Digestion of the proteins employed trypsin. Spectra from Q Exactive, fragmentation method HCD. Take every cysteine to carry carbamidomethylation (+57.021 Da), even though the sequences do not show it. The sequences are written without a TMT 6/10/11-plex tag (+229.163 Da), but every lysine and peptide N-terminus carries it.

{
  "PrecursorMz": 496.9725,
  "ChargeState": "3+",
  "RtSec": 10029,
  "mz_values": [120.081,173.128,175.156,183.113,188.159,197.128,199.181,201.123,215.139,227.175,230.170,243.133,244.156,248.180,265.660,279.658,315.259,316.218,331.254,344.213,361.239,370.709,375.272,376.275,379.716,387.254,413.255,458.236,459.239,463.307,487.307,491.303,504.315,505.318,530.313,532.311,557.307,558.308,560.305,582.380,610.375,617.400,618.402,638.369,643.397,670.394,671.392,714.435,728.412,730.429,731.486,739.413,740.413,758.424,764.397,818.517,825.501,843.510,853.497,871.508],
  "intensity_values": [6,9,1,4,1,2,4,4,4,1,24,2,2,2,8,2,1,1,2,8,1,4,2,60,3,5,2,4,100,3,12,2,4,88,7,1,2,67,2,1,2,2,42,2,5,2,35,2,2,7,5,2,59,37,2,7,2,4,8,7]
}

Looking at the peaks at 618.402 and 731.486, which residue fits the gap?
A residue mass of 113.084, that of leucine or isoleucine (L/I), matches the observed gap of 113.084.

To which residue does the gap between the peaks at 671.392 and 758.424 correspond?
A difference of 87.032 is observed; it matches serine (S), residue mass 87.032.

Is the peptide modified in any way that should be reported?
No, none to report.

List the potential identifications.
NDVLSLLEK
Confidence in the match: 0.99
Next best: -

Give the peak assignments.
{"173.13": "internal LS-CO", "183.11": "internal LS-H2O", "199.18": "internal LL-CO", "201.12": "internal LS", "215.14": "internal LE-CO", "227.18": "internal LL", "230.17": "cleaved tag", "243.13": "internal LE", "244.16": "y_2-H2O^2", "316.22": "a_1", "344.21": "b_1", "376.28": "y_1", "459.24": "b_2", "487.31": "y_2-H2O", "505.32": "y_2", "530.31": "a_3", "558.31": "b_3", "618.40": "y_3", "643.40": "a_4", "671.39": "b_4", "730.43": "a_5", "731.49": "y_4", "740.41": "b_5-H2O", "758.42": "b_5", "818.52": "y_5", "843.51": "a_6", "853.50": "b_6-H2O", "871.51": "b_6"}

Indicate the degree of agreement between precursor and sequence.
Taking 496.9728 as the calculated m/z, the error equals -0.5 ppm.

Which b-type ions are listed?
b1, b2, b3, b4, b5 and b6.

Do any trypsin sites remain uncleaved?
Missed cleavages: none.

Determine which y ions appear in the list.
y1, y2, y3, y4 and y5.